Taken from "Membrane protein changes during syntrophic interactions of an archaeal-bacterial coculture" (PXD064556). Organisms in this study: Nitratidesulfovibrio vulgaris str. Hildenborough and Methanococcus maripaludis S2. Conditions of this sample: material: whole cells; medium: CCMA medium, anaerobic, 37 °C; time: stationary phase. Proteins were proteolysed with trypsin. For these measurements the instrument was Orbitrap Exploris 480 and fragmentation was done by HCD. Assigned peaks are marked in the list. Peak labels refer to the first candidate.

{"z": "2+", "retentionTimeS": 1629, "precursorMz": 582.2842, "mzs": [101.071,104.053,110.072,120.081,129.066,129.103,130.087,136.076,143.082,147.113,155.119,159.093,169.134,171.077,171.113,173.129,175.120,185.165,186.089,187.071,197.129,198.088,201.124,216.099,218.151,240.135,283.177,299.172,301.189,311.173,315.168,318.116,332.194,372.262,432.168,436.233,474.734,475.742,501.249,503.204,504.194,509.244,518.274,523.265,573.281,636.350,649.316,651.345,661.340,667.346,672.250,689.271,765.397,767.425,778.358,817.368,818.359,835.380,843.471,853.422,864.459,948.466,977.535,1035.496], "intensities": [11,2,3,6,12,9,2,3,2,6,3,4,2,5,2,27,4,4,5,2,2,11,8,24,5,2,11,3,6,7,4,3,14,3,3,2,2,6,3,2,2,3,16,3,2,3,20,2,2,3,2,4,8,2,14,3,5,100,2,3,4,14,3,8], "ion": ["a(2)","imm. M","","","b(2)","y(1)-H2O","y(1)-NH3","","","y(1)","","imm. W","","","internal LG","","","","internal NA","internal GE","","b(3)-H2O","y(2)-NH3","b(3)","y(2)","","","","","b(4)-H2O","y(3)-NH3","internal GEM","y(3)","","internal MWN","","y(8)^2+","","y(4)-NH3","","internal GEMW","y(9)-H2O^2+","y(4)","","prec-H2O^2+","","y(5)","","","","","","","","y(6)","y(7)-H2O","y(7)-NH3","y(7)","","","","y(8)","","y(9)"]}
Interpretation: GASLGEMWNAK
Probability: 0.99
Chemical formula: C50H78N14O16S
Precursor mass error: +8.4 ppm
Backbone bonds with an ion: 9 of 10
From protein: Phosphoenolpyruvate synthase (ppsA, Q6LY97)
Position in protein: 22-32
Stretches of unproven order: G1-A2